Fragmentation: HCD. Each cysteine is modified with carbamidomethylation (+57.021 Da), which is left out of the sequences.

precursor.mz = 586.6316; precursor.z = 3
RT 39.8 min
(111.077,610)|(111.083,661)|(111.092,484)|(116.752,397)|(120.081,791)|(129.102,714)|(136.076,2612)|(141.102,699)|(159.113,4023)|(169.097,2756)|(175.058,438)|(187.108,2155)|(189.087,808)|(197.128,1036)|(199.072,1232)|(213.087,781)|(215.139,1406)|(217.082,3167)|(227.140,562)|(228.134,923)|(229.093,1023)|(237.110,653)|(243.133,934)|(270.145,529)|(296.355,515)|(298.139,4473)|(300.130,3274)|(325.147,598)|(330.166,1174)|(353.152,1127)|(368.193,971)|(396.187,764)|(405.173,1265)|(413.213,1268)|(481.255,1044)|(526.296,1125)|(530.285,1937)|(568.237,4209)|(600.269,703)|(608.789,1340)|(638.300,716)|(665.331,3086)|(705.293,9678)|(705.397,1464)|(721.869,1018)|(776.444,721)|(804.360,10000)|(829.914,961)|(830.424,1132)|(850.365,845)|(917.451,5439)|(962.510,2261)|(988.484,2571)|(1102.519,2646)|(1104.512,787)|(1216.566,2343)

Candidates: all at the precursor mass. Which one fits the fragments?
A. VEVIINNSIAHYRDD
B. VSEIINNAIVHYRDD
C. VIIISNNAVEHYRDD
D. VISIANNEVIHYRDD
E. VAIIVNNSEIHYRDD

B
Number of matched b and y ions: 5 for A, 14 for B, 5 for C, 6 for D and 5 for E.

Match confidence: 0.99
Peak identities: 405.173 (y3), 568.237 (y4), 705.293 (y5), 353.152 (y5²⁺), 804.360 (y6), 917.451 (y7), 988.484 (y8), 1102.519 (y9), 1216.566 (y10), 608.789 (y10²⁺), 665.331 (y11²⁺), 721.869 (y12²⁺), 829.914 (y14²⁺), 187.108 (b2), 600.269 (y10-NH3²⁺), 169.097 (b2-H2O), 298.139 (b3-H2O), 159.113 (a2), 189.087 (internal-SE-CO), 199.072 (internal-SE-H2O), 215.139 (internal-EI-CO), 217.082 (internal-SE), 228.134 (internal-IN), 229.093 (internal-NN), 243.133 (internal-EI), 300.130 (internal-NNA), 330.166 (internal-SEI), 413.213 (internal-INNA), 136.076 (imm. Y)